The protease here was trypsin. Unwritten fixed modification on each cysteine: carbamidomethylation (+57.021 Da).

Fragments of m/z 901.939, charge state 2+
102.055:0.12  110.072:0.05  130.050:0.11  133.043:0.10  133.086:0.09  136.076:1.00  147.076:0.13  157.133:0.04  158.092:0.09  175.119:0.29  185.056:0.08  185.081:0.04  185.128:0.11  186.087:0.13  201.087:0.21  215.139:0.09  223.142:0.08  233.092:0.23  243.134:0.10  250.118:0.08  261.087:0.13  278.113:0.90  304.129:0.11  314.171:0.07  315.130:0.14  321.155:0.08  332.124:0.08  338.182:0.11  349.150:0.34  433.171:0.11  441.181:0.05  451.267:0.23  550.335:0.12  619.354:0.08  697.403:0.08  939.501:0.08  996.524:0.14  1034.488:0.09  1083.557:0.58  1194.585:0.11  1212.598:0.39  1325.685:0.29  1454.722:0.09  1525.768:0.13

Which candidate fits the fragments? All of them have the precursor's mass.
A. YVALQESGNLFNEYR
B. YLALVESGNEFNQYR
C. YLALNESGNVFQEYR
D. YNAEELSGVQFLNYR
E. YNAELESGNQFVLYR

Chosen: E (YNAELESGNQFVLYR). The counts of b and y ions that match are 2 for A, 2 for B, 2 for C, 10 for D and 14 for E.

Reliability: high
Annotated peaks:
imm. Y: 136.076
b2: 278.113
y9: 1083.557
y10: 1212.598
b3: 349.150
y11: 1325.685
y1: 175.119
y3: 451.267
int(AE): 201.087
y8: 996.524
int(NAE): 315.130
y13: 1525.768
b2-17: 261.087
int(NA): 186.087
imm. E: 102.055
y4: 550.335
y2: 338.182
y10-18: 1194.585
int(EL): 243.134
int(EL-28): 215.139
y1-17: 158.092
y12: 1454.722
y7: 939.501
a3: 321.155
a2: 250.118
y5: 697.403
b3-17: 332.124
int(AEL): 314.171